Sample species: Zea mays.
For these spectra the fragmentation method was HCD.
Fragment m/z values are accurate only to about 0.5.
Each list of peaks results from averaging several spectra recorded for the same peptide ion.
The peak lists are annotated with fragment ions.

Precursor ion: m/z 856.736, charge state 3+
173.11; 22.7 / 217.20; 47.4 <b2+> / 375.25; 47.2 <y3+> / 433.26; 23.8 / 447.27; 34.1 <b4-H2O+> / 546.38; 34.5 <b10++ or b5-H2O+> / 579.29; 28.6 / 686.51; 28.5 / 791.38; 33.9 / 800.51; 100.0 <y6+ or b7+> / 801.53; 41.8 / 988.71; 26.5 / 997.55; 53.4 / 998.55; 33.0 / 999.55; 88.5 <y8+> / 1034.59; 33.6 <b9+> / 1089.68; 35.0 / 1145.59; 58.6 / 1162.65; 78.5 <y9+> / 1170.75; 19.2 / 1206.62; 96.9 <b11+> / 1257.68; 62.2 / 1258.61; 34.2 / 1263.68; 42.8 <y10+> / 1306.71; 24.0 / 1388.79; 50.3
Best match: TDFTVVHYAGDVTYQADYFLDK (high)
Modified residues: none
Elemental formula: C119H166N26O38
Backbone bonds with an ion: 7 of 21
Residues whose order the peaks leave open: T1-D2, F3-A9, G10-D11, Q15-F19, L20-K22